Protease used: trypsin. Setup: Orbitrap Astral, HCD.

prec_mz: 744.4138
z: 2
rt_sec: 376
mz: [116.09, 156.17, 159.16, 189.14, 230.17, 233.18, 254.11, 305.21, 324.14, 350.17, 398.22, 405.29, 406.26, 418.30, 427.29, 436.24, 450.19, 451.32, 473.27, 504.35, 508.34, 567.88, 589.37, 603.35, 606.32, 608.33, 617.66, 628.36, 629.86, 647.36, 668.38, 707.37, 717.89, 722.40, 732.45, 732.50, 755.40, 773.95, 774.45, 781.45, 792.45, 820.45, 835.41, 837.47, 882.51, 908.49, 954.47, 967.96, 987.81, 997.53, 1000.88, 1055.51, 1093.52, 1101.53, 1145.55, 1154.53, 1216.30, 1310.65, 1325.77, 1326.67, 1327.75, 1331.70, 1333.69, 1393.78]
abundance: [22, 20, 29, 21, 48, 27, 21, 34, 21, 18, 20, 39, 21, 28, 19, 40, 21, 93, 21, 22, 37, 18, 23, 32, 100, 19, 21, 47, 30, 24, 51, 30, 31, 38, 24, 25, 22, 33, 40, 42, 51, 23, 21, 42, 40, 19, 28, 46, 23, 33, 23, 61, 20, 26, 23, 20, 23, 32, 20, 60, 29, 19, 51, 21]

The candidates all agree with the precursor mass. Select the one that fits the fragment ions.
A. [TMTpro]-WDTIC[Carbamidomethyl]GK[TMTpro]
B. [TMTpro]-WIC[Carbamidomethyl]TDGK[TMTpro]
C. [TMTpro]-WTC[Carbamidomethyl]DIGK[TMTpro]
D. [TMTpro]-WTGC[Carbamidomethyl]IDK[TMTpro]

Answer: A
Tally of matched b and y ions: 9 for A, 3 for B, 3 for C and 2 for D.

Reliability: very strong, 99%
Labelled peaks:
305.21: cleaved tag
451.32: y1
508.34: y2
606.32: b2
668.38: y3
707.37: b3
781.45: y4
820.45: b4
882.51: y5
997.53: y6